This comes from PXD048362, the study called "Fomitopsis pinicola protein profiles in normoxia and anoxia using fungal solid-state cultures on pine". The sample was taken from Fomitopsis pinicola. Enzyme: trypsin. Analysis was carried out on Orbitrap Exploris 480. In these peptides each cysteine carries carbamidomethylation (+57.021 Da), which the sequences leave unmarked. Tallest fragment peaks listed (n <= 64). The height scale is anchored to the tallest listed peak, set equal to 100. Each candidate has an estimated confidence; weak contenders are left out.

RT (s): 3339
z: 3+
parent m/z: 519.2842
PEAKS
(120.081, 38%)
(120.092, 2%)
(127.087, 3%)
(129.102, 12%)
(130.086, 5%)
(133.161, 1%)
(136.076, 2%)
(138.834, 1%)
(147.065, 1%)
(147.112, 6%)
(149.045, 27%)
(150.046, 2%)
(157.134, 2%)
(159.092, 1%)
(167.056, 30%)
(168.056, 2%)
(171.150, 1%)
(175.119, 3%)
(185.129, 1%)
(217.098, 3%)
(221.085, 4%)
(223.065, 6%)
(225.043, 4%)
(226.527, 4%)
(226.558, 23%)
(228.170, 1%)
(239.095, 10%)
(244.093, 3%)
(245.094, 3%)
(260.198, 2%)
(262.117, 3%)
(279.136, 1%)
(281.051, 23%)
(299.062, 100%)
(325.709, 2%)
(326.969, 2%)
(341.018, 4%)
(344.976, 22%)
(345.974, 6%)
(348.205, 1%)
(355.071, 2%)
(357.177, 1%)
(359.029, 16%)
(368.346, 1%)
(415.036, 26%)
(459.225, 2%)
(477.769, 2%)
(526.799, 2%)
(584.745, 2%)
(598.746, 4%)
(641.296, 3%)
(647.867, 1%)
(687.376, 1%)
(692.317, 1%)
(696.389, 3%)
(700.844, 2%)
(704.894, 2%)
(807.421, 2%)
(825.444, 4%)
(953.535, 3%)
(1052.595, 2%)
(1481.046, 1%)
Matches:
- FNEIVKETSTFIK, confident, 99%
Modifications: none
Calculated mass: 1554.8294 Da
Mass error: +0.9 ppm
Intensity explained: 19%
Identified fragments:
* 147.112 = y(1)
* 260.198 = y(2)
* 696.389 = y(6)
* 825.444 = y(7)
* 953.535 = y(8)
* 1052.595 = y(9)
* 526.799 = y(9)++
* 647.867 = y(11)++
* 704.894 = y(12)++
* 262.117 = b(2)
* 129.102 = y(1)-H2O
* 130.086 = y(1)-NH3
* 807.421 = y(7)-H2O
* 245.094 = b(2)-NH3
* 120.081 = Imm-F